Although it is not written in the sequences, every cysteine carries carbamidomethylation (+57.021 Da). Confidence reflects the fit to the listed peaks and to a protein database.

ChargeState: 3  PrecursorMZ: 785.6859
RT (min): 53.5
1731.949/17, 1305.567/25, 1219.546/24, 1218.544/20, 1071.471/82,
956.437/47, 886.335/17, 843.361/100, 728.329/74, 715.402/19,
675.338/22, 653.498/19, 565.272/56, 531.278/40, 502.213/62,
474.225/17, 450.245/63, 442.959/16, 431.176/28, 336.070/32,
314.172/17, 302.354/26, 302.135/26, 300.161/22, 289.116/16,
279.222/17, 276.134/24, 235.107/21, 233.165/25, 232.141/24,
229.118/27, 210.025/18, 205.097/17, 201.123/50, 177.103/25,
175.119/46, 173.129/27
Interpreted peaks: {"175.119": "y1", "450.245": "y3", "565.272": "y4", "728.329": "y5", "843.361": "y6", "956.437": "y7", "1071.471": "y8", "1218.544": "y9", "1305.567": "y10", "302.135": "b3", "431.176": "b4", "502.213": "b5", "201.123": "internal VE-CO", "229.118": "internal VE", "235.107": "internal FS", "276.134": "internal FQ", "289.116": "internal SNS", "314.172": "internal EAI", "1219.546": "y9+i"}
Leading candidate: SDVEAIFSNSSFDLDYDFQR
Reliability: almost certain, 99%
Runners-up: none
Precursor mass error: +0.8 ppm; Intensity explained: 67%; Bonds covered: 12 of 19; Measured neutral mass: 2354.036 Da; Residues the ladder does not order: S1-V3, I6-S10, F18-Q19

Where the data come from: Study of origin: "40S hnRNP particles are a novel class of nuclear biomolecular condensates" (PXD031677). Derived from Homo sapiens. The peptides come from proteins digested with trypsin.